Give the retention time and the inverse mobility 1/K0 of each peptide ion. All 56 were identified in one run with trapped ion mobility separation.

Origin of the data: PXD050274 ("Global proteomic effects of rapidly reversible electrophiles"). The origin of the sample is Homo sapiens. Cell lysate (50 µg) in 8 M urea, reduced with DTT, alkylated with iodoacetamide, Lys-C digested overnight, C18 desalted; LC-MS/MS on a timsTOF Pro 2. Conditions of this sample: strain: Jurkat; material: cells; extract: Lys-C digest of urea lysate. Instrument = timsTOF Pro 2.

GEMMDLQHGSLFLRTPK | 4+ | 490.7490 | 33.8 min | 0.778
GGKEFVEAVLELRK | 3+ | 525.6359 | 35.7 min | 0.812
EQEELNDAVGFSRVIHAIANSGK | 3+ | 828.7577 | 40.7 min | 0.961
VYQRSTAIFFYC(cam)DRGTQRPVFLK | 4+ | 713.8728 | 33.4 min | 0.930
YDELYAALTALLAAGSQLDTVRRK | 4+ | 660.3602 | 55.0 min | 0.886
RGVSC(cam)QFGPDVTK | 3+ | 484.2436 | 22.7 min | 0.718
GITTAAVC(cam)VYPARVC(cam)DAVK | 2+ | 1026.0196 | 31.7 min | 1.240
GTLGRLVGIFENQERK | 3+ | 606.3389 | 35.1 min | 0.867
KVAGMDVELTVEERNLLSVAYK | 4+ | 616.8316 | 40.4 min | 0.848
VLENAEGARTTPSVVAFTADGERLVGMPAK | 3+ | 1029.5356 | 37.3 min | 1.225
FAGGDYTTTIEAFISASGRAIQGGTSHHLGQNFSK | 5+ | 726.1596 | 45.5 min | 0.934
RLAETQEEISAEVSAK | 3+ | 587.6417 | 25.4 min | 0.861
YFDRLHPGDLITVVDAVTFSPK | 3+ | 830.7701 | 45.7 min | 1.042
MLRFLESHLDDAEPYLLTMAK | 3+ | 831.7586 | 42.8 min | 0.969
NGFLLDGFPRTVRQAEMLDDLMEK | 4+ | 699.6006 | 44.8 min | 0.910
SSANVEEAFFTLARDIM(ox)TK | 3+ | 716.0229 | 48.0 min | 0.954
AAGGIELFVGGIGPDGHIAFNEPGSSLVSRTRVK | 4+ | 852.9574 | 40.0 min | 0.979
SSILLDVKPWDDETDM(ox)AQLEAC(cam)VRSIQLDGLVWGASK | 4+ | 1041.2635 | 49.6 min | 1.153
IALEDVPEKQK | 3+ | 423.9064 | 23.0 min | 0.706
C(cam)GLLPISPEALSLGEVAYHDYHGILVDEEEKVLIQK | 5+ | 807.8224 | 50.1 min | 1.029
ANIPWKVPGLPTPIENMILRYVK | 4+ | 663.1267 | 51.6 min | 0.912
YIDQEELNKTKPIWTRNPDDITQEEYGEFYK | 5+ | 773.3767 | 35.0 min | 0.971
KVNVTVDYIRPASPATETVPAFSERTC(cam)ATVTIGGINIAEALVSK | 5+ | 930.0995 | 44.1 min | 1.153
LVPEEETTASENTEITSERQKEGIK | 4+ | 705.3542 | 24.1 min | 0.905
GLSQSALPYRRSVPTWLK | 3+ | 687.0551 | 31.9 min | 0.893
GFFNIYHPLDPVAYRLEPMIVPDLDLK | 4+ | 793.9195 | 49.6 min | 0.977
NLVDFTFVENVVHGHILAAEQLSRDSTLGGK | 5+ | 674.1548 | 49.1 min | 0.938
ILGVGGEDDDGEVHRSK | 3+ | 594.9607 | 21.6 min | 0.829
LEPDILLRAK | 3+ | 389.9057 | 31.3 min | 0.705
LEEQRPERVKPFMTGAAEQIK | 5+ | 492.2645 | 25.4 min | 0.802
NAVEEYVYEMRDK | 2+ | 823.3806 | 32.0 min | 1.067
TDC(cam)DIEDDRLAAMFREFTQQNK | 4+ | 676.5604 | 42.8 min | 0.892
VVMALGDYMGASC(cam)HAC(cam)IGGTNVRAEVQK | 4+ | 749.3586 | 32.9 min | 0.992
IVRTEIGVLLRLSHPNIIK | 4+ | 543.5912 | 36.9 min | 0.814
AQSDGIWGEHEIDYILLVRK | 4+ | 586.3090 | 41.1 min | 0.820
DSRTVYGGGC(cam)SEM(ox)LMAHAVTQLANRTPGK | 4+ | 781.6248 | 34.0 min | 0.974
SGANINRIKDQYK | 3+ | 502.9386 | 19.0 min | 0.739
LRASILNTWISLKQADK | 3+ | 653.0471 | 36.5 min | 0.925
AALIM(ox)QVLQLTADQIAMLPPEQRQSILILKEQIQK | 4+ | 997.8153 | 54.1 min | 1.132
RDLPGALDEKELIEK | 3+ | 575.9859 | 28.2 min | 0.865
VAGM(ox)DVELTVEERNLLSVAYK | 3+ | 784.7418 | 40.1 min | 1.005
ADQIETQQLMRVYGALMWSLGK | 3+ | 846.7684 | 51.7 min | 1.041
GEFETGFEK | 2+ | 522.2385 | 26.2 min | 0.818
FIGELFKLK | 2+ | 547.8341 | 37.3 min | 0.903
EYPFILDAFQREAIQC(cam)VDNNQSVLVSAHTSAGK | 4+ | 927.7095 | 45.4 min | 1.086
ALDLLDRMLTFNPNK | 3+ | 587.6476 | 45.3 min | 0.780
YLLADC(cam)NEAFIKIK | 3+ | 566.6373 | 35.9 min | 0.846
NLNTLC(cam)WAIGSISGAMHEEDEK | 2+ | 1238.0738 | 46.0 min | 1.269
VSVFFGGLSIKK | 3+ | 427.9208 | 35.9 min | 0.750
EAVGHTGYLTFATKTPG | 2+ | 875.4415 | 29.8 min | 1.071
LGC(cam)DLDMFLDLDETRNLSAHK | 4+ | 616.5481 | 40.9 min | 0.829
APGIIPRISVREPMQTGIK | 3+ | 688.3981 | 32.2 min | 0.939
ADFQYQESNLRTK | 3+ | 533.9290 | 23.3 min | 0.789
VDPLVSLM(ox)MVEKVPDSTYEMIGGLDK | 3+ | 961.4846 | 49.2 min | 1.149
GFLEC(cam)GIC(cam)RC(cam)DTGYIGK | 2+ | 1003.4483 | 31.3 min | 1.153
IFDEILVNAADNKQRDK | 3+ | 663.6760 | 31.5 min | 0.899